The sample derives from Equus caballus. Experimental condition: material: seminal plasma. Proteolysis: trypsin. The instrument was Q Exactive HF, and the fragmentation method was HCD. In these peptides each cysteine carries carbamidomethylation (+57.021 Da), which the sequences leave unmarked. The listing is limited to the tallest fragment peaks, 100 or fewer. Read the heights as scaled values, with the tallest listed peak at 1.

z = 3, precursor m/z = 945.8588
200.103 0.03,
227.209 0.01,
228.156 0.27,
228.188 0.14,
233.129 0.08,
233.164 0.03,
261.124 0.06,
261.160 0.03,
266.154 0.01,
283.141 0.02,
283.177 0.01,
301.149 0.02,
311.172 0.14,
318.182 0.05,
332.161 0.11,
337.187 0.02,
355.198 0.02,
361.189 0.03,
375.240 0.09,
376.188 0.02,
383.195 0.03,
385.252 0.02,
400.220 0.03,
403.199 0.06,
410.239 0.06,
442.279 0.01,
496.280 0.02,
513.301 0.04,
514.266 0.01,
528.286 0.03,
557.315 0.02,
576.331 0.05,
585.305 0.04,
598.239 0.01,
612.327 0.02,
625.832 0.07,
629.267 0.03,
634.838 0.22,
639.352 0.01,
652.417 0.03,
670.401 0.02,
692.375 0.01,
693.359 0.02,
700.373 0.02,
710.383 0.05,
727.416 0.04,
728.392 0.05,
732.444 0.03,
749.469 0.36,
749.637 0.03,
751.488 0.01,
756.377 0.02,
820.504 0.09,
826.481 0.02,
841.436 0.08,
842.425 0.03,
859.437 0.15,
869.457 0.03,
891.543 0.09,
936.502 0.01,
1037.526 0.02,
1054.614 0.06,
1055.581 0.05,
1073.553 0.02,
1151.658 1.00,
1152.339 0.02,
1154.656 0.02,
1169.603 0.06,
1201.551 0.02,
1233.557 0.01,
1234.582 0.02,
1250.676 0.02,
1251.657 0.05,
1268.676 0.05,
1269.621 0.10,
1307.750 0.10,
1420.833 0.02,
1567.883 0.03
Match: QATVLGSAMPVNVFLGVPYAAPPLGPLR
Confidence in the match: very high, 99%
Explained intensity: 70%
Backbone bonds with an ion: 18 of 27
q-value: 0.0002
Protein match: Carboxylic ester hydrolase (CES5A, F7C7A8)
Residues: 44-71
Taxon: Equus caballus
Observed mass: 2834.555 Da
Order taken from the database: Q1-A2, G6-A8, P10-N12, G16-V17, P23-L24, P26-R28
What each peak is:
* 1151.66 = y11
* 749.47 = y7
* 859.44 = b9
* 311.17 = internal-PVN
* 332.16 = internal-PYA
* 1307.75 = y13
* 375.24 = y7 2+
* 820.50 = y8
* 891.54 = y9
* 841.44 = b9-H2O
* 233.13 = internal-PY-CO
* 403.20 = internal-PYAA
* 261.12 = internal-PY
* 1169.60 = b12
* 1054.61 = y10
* 410.24 = internal-PVNV
* 1268.68 = b13
* 728.39 = b8
* 710.38 = b8-H2O
* 1251.66 = b13-NH3
* 576.33 = y11 2+
* 318.18 = internal-FLG
* 513.30 = b5
* 261.16 = internal-FL
* 383.20 = b4-NH3
* 652.42 = y6
* 233.16 = internal-FL-CO
* 732.44 = y7-NH3
* 400.22 = b4
* 361.19 = internal-NVF
* 200.10 = b2
* 1567.88 = y15
* 1250.68 = b13-H2O
* 301.15 = b3
* 283.14 = b3-H2O
* 496.28 = b5-NH3
* 1420.83 = y14
* 337.19 = internal-AAPP
* 385.25 = y3
* 639.35 = b7-H2O
* 442.28 = y4